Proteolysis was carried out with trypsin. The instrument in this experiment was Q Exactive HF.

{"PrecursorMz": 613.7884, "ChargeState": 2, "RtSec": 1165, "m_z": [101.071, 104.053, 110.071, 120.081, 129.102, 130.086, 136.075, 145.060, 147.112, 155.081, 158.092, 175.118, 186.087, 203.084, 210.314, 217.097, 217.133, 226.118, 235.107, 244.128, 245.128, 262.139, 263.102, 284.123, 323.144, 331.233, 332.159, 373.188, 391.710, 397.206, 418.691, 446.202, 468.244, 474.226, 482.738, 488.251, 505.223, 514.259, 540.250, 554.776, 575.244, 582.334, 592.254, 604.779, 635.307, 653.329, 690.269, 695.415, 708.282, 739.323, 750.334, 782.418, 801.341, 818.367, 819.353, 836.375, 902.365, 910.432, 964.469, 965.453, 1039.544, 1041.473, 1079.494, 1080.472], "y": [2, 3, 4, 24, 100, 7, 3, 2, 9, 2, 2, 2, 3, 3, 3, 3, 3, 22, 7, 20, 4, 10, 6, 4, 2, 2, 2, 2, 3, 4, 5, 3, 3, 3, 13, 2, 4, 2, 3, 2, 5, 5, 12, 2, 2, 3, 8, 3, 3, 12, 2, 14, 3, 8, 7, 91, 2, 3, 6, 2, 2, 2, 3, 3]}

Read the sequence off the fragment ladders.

Converting the precursor at m/z 613.7884 (2+) to neutral mass gives 1225.562 Da.

y series | from C-terminus | start H2O + H+ (19.018):
y1 147.112: +128.094 = K
y2 262.139: +115.027 = D
y4 505.223: +243.084 = a gap consistent with D + Q, or E + N, or G + W
y5 592.254: +87.031 = S
y6 739.323: +147.069 = F
y7 836.375: +97.052 = P
y8 964.469: +128.094 = K
y9 1079.494: +115.025 = D
End of the y ladder to MH+: 147.08 = F

Reading from the N-terminal end, the b series starts at a proton (1.007):
b2 263.102: +262.095 = a gap consistent with D + F, or M + M
b4 488.251: +225.149 = a gap consistent with K + P

Together the steps give FDKPFS[243.084 Da]DK, with each open stretch written as its mass.

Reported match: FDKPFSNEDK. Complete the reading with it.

243.084 = NE (calculated 243.086)
Peptide mass: 1225.562 Da (calculated).

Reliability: confident
Ion assignments:
120.081  immonium F
129.102  y1-H2O
130.086  y1-NH3
147.112  y1
217.133  internal-PF-CO
235.107  a2
244.128  y2-H2O
245.128  internal-PF
262.139  y2
263.102  b2
332.159  internal-PFS
373.188  b3-H2O
418.691  y7++
446.202  internal-PFSN
482.738  y8++
488.251  b4
505.223  y4
540.250  y9++
575.244  internal-PFSNE
592.254  y5
604.779  p-H2O++
690.269  internal-PFSNED
739.323  y6
818.367  y7-H2O
836.375  y7
964.469  y8
1079.494  y9